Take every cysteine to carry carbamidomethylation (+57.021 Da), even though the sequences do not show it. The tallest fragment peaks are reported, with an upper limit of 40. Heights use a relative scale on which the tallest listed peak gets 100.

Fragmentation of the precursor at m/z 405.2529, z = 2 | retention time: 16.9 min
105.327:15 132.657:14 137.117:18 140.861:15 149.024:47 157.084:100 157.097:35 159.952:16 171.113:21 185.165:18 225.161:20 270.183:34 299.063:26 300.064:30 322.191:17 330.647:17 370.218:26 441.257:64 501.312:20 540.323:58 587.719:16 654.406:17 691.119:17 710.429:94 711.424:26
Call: VGLVASQK[Label:13C(6)15N(2)]
How sure: high, 99%
Modified residues: a heavy SILAC label on K8
Formula: C29[13C]6H64N8[15N]2O11
Calculated monoisotopic mass: 808.4898 Da
Error: +1.8 ppm
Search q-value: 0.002
Protein match: Lysosomal acid glucosylceramidase (GBA1, P04062)
Protein positions: 473-480
Organism: Homo sapiens
Annotated peaks: 370.22 y3 | 441.26 y4 | 540.32 y5 | 710.43 y7 | 157.10 b2 | 270.18 b3 | 137.12 y1-H2O

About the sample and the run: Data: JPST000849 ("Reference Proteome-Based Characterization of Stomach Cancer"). Sample source (organism): Homo sapiens. Gastric cancer cell lysates mixed with a heavy SILAC-labelled reference proteome, digested, peptides fractionated, and fractions analysed by LC-MS/MS on a Q Exactive. Recorded for this sample: strain: SNU-5; material: cells; health: stomach cancer; fraction: fraction 7. For digestion, trypsin was used. Instrument: Q Exactive (fragmentation by HCD).